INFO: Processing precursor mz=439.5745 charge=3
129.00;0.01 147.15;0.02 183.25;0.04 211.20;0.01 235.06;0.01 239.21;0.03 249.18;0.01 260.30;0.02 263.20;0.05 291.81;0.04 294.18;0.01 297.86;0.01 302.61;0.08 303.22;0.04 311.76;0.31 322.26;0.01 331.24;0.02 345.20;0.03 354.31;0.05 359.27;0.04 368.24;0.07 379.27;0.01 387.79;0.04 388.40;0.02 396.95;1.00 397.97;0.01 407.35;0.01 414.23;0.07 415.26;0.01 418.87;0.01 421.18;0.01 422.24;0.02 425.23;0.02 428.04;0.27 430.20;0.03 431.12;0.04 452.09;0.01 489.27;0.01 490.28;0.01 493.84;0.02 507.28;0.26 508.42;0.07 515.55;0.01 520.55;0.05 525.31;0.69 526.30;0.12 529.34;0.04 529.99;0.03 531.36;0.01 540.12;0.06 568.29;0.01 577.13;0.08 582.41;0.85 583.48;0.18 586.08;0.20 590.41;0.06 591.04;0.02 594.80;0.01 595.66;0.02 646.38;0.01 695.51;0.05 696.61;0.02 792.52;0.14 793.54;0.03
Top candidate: HTTGQPLGGHAIK
Chance of being right: 0.99
Chemical formula: C57H93N19O17 | Theoretical neutral mass: 1315.6997 Da | Share of listed intensity explained: 73% | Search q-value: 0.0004 | Precursor neutral mass: 1315.702 Da | Order taken from the database: T3-P6, G8-A11
Peak assignments:
- 396.95: y8^2 or b8^2
- 582.41: y6
- 525.31: b5 or y5
- 311.76: b6^2
- 507.28: b5-H2O or y5-H2O
- 586.08: b12^2
- 583.48: y6 13C
- 792.52: y8 or b8
- 577.13: b12-H2O^2
- 368.24: b7^2
- 590.41: y12^2
- 695.51: y7
- 359.27: b7-H2O^2
- 529.34: b11^2
- 291.81: y6^2
- 239.21: b2
- 147.15: y1
- 696.61: y7 13C

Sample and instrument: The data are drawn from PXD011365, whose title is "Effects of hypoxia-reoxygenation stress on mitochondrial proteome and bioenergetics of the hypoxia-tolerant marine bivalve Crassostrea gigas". The sample was prepared from Magallana gigas. The proteins underwent trypsin digestion. Ion dissociation was performed by CID. The fragment scans are low resolution (about ±0.5 m/z).